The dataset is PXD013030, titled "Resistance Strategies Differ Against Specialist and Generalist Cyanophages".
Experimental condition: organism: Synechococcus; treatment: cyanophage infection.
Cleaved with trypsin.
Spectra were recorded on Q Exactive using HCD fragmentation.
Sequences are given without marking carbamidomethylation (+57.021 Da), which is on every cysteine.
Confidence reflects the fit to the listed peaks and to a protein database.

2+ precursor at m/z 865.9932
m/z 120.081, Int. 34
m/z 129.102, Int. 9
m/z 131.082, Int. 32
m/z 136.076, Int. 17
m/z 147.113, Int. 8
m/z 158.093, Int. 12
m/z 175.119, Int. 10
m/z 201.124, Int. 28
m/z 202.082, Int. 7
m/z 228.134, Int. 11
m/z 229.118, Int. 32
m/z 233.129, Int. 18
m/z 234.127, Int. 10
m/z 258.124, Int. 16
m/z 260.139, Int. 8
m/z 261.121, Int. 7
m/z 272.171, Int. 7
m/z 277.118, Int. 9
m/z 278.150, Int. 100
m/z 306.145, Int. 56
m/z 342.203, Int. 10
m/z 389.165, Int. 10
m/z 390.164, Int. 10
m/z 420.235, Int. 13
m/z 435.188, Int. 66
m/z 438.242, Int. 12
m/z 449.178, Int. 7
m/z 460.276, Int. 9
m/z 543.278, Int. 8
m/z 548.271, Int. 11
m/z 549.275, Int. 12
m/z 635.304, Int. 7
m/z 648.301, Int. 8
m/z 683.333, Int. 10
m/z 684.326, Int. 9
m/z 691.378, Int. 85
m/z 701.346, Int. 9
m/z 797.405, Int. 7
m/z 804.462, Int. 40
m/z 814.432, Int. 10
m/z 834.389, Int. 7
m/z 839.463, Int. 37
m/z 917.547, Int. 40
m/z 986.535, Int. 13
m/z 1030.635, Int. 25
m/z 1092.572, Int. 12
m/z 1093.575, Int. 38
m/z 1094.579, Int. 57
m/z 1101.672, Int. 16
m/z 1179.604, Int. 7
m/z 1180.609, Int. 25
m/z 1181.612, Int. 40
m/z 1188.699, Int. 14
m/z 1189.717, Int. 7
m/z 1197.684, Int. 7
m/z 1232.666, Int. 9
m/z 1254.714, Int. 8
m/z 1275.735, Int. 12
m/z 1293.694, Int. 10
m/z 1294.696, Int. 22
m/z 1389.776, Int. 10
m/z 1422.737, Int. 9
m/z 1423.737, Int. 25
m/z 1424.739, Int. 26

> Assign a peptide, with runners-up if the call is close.
DILNSSAIILPGVGSFK
Estimated confidence: 99%

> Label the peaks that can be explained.
691.38 [y7], 917.55 [y9], 804.46 [y8], 120.08 [Imm-F], 229.12 [b2], 201.12 [a2], 1030.64 [y10], 1101.67 [y11], 1188.70 [y12], 1275.74 [y13], 814.43 [b8], 683.33 [b7-H2O], 1389.78 [y14], 342.20 [b3], 129.10 [y1-H2O], 701.35 [b7], 684.33 [b7-NH3], 147.11 [y1], 543.28 [b5], 797.41 [b8-NH3]

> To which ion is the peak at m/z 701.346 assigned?
At m/z 701.346: b7, corresponding to the first 7 residues (DILNSSA), charge 1+.

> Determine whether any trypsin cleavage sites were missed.
No missed sites.

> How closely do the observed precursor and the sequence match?
The deviation from the calculated m/z of 865.9880 is +6.0 ppm.

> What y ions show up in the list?
y1, y7, y8, y9, y10, y11, y12, y13 and y14.